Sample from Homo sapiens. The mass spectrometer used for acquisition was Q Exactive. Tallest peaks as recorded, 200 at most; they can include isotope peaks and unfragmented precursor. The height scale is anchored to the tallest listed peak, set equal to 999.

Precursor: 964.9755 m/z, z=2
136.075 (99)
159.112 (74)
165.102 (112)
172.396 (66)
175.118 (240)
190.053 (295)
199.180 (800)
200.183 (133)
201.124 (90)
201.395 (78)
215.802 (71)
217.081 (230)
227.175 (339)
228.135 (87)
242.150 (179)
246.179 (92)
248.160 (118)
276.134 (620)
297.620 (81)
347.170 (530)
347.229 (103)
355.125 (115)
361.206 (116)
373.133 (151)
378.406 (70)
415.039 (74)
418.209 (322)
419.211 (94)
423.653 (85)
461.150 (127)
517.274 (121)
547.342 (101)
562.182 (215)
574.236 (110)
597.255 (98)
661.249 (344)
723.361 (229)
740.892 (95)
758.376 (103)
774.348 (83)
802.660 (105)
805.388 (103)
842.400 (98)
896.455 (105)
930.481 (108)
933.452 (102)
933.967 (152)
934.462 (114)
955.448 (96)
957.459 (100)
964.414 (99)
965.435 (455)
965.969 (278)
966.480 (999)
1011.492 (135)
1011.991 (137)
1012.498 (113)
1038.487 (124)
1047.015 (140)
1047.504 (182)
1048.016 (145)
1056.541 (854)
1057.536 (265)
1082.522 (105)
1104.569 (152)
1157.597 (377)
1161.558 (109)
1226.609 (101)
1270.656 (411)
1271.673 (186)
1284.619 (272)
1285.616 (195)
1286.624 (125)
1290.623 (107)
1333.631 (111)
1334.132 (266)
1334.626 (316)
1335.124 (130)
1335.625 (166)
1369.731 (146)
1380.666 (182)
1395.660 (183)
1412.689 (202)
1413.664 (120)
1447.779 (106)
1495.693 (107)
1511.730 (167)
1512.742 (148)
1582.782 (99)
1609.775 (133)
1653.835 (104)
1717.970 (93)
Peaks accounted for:
242.15 → AAV internal
248.16 → y_2
276.13 → b_2
347.17 → b_3
347.23 → y_3
418.21 → b_4
419.21 → b_4 iso1
517.27 → b_5
547.34 → y_5
1082.52 → y_9
1284.62 → y_11
1285.62 → y_11 iso1
1286.62 → y_11 iso2
1395.66 → y_12-NH3
1412.69 → y_12
1511.73 → y_13
1512.74 → y_13 iso1
1653.84 → y_15
Proposed sequence: FQAAVQTTC(+57.02)DLM(+15.99)SLVTK
Estimated confidence: confident
PTMs: carbamidomethylation on C9 and oxidation on M12 | Molecular formula: C82H137N21O28S2 | Calculated monoisotopic mass: 1927.9383 Da | Error: -1.0 ppm | Matched intensity: 22% | Cleavages seen: 9 of 16 | Taxon: Homo sapiens | Precursor neutral mass: 1927.936 Da | Order taken from the database: F1-Q2, C9-M12, S13-L14, T16-K17